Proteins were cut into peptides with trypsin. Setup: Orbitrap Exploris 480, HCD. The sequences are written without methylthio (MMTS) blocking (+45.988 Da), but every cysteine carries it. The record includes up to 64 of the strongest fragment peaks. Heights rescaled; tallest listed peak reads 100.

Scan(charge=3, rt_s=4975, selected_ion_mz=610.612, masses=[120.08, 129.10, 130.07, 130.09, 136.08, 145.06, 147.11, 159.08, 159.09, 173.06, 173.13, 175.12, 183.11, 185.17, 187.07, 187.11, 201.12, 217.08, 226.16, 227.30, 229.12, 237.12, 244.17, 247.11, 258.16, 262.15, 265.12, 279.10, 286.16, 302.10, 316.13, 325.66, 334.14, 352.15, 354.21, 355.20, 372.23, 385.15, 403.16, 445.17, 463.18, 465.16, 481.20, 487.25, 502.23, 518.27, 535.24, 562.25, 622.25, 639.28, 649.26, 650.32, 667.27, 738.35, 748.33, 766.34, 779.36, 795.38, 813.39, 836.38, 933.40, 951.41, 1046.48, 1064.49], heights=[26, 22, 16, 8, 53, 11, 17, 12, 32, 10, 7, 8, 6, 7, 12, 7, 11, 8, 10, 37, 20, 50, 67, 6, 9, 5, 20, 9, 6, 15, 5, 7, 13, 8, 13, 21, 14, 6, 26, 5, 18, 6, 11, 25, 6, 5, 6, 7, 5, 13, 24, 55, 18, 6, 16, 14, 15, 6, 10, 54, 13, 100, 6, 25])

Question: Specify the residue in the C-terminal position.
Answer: K = lysine.

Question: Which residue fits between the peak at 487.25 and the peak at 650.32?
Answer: Between the peaks lies a gap of 163.07, matching tyrosine (Y), for which the residue mass is 163.06.

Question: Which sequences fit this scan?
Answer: {"TYSEWVIDGEYDQPK": "almost certain"}

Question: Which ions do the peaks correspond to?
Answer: [(147.11, "y1"), (244.17, "y2"), (372.23, "y3"), (487.25, "y4"), (650.32, "y5"), (325.66, "y5²⁺"), (779.36, "y6"), (836.38, "y7"), (951.41, "y8"), (1064.49, "y9"), (265.12, "b2"), (352.15, "b3"), (481.20, "b4"), (667.27, "b5"), (766.34, "b6"), (129.10, "y1-H2O"), (130.09, "y1-NH3"), (226.16, "y2-H2O"), (354.21, "y3-H2O"), (355.20, "y3-NH3"), (933.40, "y8-H2O"), (1046.48, "y9-H2O"), (247.11, "b2-H2O"), (334.14, "b3-H2O"), (463.18, "b4-H2O"), (649.26, "b5-H2O"), (748.33, "b6-H2O"), (237.12, "a2"), (639.28, "a5"), (738.35, "a6"), (145.06, "internal-DG-CO"), (159.08, "internal-GE-CO"), (173.06, "internal-DG"), (187.07, "internal-GE"), (201.12, "internal-ID-CO"), (217.08, "internal-SE"), (229.12, "internal-ID"), (258.16, "internal-WV-CO"), (279.10, "internal-YD"), (286.16, "internal-WV"), (302.10, "internal-DGE"), (316.13, "internal-EW"), (385.15, "internal-SEW-H2O"), (403.16, "internal-SEW"), (465.16, "internal-DGEY"), (502.23, "internal-SEWV"), (136.08, "Y immonium"), (159.09, "W immonium")]

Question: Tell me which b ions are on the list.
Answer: b2, b3, b4, b5 and b6.

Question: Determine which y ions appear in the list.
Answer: y1, y2, y3, y4, y5, y6, y7, y8 and y9.

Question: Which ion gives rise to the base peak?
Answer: You are looking at y8 at m/z 951.41, which corresponds to the last 8 residues (DGEYDQPK), charge 1+.